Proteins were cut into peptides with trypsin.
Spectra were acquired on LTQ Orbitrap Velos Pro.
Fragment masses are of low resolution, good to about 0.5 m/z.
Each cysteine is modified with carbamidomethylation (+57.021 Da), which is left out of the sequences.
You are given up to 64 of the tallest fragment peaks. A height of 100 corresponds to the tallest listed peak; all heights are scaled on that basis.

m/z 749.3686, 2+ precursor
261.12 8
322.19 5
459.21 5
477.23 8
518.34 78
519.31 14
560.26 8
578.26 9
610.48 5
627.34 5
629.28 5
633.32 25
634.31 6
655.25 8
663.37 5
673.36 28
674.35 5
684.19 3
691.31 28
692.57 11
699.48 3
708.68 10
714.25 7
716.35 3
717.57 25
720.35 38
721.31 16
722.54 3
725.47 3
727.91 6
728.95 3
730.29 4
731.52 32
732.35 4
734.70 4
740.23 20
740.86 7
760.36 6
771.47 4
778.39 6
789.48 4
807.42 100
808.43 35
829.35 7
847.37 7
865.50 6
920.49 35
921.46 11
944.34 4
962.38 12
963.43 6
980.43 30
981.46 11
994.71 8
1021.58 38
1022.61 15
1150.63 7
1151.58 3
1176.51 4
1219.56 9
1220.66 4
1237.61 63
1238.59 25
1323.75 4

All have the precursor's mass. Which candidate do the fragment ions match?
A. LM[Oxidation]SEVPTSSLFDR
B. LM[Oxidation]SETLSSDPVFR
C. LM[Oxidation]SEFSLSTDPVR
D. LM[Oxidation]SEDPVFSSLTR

LM[Oxidation]SETLSSDPVFR, listed as B. The b and y ion matches total 8 for A, 19 for B, 8 for C and 8 for D.

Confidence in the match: high, 99%
Matched peaks: y7 (807.42), y4 (518.34), y11 (1237.61), y6 (720.35), y9 (1021.58), y7+i (808.43), y8 (920.49), b9 (980.43), b6 (691.31), b6-H2O (673.36), y11+i (1238.59), y5 (633.32), parent-H2O²⁺ (740.23), y6+i (721.31), y9+i (1022.61), y4+i (519.31), b9-H2O (962.38), b9+i (981.46), y8+i (921.46), b5 (578.26), y11-H2O (1219.56), b4 (477.23), b5-H2O (560.26), b2 (261.12), b8-H2O (847.37), y10 (1150.63), y5+i (634.31), b7 (778.39), b7-H2O (760.36), b8 (865.50), b4-H2O (459.21), y2 (322.19), a6 (663.37), b11 (1176.51), b12 (1323.75), y7-H2O (789.48), y10+i (1151.58)